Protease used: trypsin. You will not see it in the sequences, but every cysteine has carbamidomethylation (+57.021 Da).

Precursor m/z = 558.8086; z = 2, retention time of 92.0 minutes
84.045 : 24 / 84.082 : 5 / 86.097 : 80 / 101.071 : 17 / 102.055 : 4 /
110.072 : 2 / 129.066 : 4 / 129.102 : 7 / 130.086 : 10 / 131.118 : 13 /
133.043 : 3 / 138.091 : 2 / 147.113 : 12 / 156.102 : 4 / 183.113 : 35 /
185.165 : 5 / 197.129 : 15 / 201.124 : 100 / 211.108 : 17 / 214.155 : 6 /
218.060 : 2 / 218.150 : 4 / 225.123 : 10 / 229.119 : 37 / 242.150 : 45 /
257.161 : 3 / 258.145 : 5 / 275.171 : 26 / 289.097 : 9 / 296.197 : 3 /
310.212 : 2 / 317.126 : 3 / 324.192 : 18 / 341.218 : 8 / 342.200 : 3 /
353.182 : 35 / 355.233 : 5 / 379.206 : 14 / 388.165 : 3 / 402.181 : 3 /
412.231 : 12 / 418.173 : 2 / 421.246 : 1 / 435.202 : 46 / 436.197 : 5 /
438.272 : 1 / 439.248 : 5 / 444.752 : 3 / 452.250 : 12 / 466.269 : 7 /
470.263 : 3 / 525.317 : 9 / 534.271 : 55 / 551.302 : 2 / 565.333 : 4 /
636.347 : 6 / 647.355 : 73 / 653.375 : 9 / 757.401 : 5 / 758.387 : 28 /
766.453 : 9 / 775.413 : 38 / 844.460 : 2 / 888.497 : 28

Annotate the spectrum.
Imm-E-H2O = 84.045; Imm-K-NH3 = 84.082; Imm-L/I = 86.097; Imm-Q = 101.071; a1 = 102.055; internal GA = 129.066; y1-H2O = 129.102; y1-NH3 = 130.086; Imm-C(cam) = 133.043; y1 = 147.113; a2 = 201.124; b2-H2O = 211.108; internal LQ-CO = 214.155; internal CG = 218.060; y2 = 218.150; b2 = 229.119; internal LQ = 242.150; y3-H2O = 257.161; y3-NH3 = 258.145; y3 = 275.171; internal CGA = 289.097; internal VCG = 317.126; b3-H2O = 324.192; internal VLQ = 341.218; b3 = 342.200; internal LQI = 355.233; internal VCGA = 388.165; y4-NH3 = 418.173; y4 = 435.202; y8++ = 444.752; b4-H2O = 452.250; b4 = 470.263; y5 = 534.271; b5-H2O = 565.333; y6 = 647.355; y7-NH3 = 758.387; y7 = 775.413; y8 = 888.497

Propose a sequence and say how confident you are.
EVLQIVCGAK
How sure: very strong
Other candidates: none in contention

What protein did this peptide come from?
Phenylalanine--tRNA ligase beta subunit (pheT, P56145, Helicobacter pylori), residues 71 to 80.

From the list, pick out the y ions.
y1, y2, y3, y4, y5, y6, y7 and y8.

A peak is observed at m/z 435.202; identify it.
The ion at m/z 435.202 is y4, corresponding to the last 4 residues (CGAK), charge 1+.